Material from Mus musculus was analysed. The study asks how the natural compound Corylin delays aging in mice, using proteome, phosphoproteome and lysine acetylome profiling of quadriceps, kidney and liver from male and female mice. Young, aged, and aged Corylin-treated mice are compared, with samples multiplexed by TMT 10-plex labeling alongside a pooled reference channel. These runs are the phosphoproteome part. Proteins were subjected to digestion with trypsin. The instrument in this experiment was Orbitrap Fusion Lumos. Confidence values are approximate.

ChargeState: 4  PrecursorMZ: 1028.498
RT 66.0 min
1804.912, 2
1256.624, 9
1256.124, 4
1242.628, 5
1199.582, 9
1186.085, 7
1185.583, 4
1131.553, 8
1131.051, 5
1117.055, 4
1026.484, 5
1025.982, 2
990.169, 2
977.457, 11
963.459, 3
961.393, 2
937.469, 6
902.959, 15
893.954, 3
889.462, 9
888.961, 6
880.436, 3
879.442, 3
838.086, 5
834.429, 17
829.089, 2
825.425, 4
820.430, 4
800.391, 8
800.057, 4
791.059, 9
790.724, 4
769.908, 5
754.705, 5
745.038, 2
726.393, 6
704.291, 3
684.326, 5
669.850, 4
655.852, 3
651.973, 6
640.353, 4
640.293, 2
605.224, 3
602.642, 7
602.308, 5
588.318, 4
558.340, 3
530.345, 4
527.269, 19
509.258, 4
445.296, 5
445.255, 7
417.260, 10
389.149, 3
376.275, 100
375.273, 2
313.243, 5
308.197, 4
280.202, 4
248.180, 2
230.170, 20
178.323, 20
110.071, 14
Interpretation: [TMT6plex]-ESEK[TMT6plex]ENYLSEHC[Methylthio]PPLHIPGSM[Oxidation]SEVQELC[Trioxidation]K[TMT6plex]
Estimated confidence: leaning
Alternative assignments: [TMT6plex]-ESEK[TMT6plex]ENYLSEHC[Methylthio]PPLHIP[Oxidation]GSMSEVQELC[Trioxidation]K[TMT6plex] (doubtful)
Labelled peaks under the best match: H immonium at 110.071, tag ion at 230.170, int(PPL) at 308.197, y1 at 376.275, int(PGSM[Oxidation]) at 389.149, int(PPLH) at 445.255, y2-H2O at 509.258, y2 at 527.269, int(PPLHI) at 558.340, b6++ at 588.318, b11+++ at 602.308, b11+++ isotope at 602.642, int(PGSM[Oxidation]SE) at 605.224, y3 at 640.353, b12+++ at 651.973, b7++ at 669.850, b13+++ at 684.326, b8++ at 726.393, b9++ at 769.908, b16+++ at 800.057, b16+++ isotope at 800.391, b10-H2O++ at 825.425, b10++ at 834.429, y5-H2O at 879.442, y5-NH3 at 880.436, b11-H2O++ at 893.954, b11++ at 902.959, b12++ at 977.457, b13++ at 1025.982, b13++ isotope at 1026.484, b15++ at 1131.051, b15++ isotope at 1131.553, b16++ at 1199.582, b17++ at 1256.124, b17++ isotope at 1256.624, b11 at 1804.912